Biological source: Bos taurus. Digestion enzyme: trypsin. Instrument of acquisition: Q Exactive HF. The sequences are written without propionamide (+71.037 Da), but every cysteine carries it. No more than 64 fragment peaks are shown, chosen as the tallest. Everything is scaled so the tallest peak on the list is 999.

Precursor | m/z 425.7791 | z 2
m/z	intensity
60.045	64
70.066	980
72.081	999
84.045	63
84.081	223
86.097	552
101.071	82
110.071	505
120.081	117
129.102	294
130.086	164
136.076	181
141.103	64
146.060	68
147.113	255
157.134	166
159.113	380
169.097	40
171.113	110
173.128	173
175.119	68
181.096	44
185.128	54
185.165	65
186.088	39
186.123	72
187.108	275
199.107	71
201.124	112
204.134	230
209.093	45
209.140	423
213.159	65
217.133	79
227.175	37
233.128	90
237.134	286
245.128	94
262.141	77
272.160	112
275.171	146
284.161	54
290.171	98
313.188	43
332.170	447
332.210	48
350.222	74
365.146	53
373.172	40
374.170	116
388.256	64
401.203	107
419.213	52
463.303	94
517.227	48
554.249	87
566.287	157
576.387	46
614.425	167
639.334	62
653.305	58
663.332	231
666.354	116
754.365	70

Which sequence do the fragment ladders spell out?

The precursor's neutral mass is 849.544 Da, given m/z 425.7791 and charge 2+.

y-ion ladder, read starting at the C-terminus, from H2O plus a proton (19.018):
y1 147.113: +128.095 = K
y2 204.134: +57.021 = G
y3 275.171: +71.037 = A
y4 388.256: +113.085 = L/I
y6 614.425: +226.169 = maybe L/I + L/I
Spacing between the final y ion and MH+: 236.13 = a mass that would fit H + V

Beginning at a proton (1.007), read the b ions from the N-terminus:
b2 237.134: +236.127 = a mass that would fit H + V
b3 350.222: +113.088 = L/I
b4 463.303: +113.081 = L/I
b5 576.387: +113.084 = L/I
Taking water and the last b ion from MH+ leaves 256.15 = a mass that would fit K + Q

That gives (236.127 Da)LLLAGK; these steps do not settle the rest. I and L are not distinguished.

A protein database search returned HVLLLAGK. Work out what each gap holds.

236.127 = HV (calculated 236.127)
Peptide mass: 849.544 Da (calculated).

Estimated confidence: high, 99%
Peak assignments:
  72.081 Imm-V
  84.081 Imm-K-NH3
  86.097 Imm-L/I
  110.071 Imm-H
  129.102 y(1)-H2O
  130.086 y(1)-NH3
  147.113 y(1)
  157.134 LA-CO internal
  185.128 LA internal
  185.165 VL-CO internal
  186.123 y(2)-H2O
  187.108 y(2)-NH3
  204.134 y(2)
  209.140 a(2)
  213.159 VL internal
  227.175 LL internal
  237.134 b(2)
  275.171 y(3)
  332.210 b(3)-H2O
  350.222 b(3)
  388.256 y(4)
  463.303 b(4)
  576.387 b(5)
  614.425 y(6)